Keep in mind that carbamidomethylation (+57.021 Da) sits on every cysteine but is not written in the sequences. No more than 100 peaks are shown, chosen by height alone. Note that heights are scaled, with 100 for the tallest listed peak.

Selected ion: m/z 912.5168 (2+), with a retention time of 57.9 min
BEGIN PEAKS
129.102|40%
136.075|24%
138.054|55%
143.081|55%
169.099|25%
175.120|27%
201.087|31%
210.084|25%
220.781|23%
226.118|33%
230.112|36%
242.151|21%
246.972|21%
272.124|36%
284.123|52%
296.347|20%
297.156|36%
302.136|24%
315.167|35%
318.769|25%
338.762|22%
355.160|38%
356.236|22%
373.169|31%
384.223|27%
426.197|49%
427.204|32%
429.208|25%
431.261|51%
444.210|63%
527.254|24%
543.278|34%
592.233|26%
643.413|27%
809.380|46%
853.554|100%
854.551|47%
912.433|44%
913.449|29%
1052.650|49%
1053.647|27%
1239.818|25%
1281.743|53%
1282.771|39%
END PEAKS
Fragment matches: 129.102 y1-H2O; 143.081 b2; 201.087 internal AE; 226.118 internal QP; 230.112 internal TQ; 272.124 b3; 284.123 internal AET-H2O; 297.156 internal AQP; 302.136 internal AET; 355.160 b4-H2O; 373.169 b4; 384.223 internal VNAV; 426.197 b5-H2O; 429.208 internal TQAQ; 431.261 y4; 444.210 b5; 543.278 b6; 643.413 y6; 853.554 y8; 854.551 y8 M+1; 1052.650 y10; 1053.647 y10 M+1; 1281.743 y12
Assignment: AAETAVTQAQPILVNAVK (99%)
Modifications: none
Calculated mass: 1823.0153 Da
Precursor mass error: +2.1 ppm
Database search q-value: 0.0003

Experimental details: The digesting enzyme was trypsin. Peptides were fragmented with HCD and the spectra were recorded on Q Exactive.